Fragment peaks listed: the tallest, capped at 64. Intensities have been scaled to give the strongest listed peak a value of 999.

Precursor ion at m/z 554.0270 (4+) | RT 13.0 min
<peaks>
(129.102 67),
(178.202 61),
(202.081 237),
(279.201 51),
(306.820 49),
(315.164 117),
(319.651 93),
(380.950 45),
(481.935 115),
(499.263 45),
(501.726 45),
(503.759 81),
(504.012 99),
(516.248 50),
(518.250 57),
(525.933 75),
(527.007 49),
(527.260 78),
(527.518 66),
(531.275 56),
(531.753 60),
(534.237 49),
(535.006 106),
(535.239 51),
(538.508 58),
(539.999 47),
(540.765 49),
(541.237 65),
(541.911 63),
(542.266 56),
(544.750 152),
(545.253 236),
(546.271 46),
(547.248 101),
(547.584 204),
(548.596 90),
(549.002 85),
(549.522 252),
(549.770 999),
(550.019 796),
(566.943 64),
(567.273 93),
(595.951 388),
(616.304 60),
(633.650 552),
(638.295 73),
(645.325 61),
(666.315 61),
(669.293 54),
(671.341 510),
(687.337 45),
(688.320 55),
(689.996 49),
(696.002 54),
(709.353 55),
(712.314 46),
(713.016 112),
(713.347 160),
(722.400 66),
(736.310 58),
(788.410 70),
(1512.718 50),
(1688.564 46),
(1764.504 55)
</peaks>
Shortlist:
  SNLISHQRTHSGEKPYAC[Carbamidomethyl]K, probability 0.90
Precursor mass error: -0.8 ppm | Share of listed intensity explained: 59% | Bond coverage: 7 of 18 | Order taken from the database: H6-K14, Y16-K19
Assignments: 129.102 [y1-H2O], 202.081 [b2], 315.164 [b3], 319.651 [y5++], 503.759 [y17++++], 504.012 [y17++++ isotope], 525.933 [b14+++], 541.237 [y4], 549.522 [prec-H2O++++], 549.770 [prec-NH3++++], 550.019 [prec-NH3++++ isotope], 566.943 [y14+++], 567.273 [y14+++ isotope], 595.951 [y15+++], 633.650 [y16+++], 638.295 [y5], 671.341 [y17+++], 709.353 [y18+++], 788.410 [b14++]

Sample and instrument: The fragmentation method was HCD. Material: synthetic peptides.